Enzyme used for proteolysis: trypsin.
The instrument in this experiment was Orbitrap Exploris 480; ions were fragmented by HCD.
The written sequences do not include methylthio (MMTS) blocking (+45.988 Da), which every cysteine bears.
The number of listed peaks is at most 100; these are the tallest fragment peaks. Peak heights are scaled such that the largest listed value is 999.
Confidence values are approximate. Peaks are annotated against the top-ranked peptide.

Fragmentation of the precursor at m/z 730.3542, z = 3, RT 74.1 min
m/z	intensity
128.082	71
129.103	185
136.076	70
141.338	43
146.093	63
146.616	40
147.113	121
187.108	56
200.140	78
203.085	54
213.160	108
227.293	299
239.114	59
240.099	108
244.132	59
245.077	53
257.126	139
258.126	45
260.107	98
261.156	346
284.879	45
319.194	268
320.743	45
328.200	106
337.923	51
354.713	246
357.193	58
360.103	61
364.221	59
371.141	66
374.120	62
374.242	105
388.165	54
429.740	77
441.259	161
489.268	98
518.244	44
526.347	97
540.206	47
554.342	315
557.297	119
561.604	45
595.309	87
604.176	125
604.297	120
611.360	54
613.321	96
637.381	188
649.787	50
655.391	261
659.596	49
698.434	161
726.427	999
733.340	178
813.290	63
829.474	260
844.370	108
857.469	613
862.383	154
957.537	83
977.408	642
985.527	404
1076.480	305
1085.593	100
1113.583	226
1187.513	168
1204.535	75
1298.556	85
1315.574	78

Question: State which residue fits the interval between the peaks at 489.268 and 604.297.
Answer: Observed difference: 115.029. Matching residue: aspartate (D). Residue mass: 115.027.

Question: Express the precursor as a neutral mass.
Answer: Mass (neutral) 2188.041 Da, computed as (m/z − 1.00728) × 3.

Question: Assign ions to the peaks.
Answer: 129.103: y1-H2O; 147.113: y1; 203.085: AM internal; 244.132: y2-NH3; 245.077: DE internal; 257.126: QQ internal; 260.107: MQ internal; 261.156: y2; 319.194: b6-H2O^2; 328.200: b6^2; 354.713: b7-H2O^2; 360.103: EDD internal; 374.120: DEE internal; 374.242: y3; 388.165: MQQ internal; 441.259: b4; 489.268: y4; 526.347: a5; 554.342: b5; 557.297: b10^2; 604.297: y5; 637.381: b6-H2O; 655.391: b6; 698.434: a7; 726.427: b7; 733.340: y6; 829.474: a8; 844.370: y7-H2O; 857.469: b8; 862.383: y7; 957.537: a9; 977.408: y8; 985.527: b9; 1076.480: y9; 1085.593: a10; 1113.583: b10; 1187.513: y10-NH3; 1204.535: y10; 1315.574: y11-NH3

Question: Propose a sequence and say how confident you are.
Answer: RGNLITAMQQVDEEDDINK 99%

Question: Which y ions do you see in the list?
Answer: y1, y2, y3, y4, y5, y6, y7, y8, y9 and y10.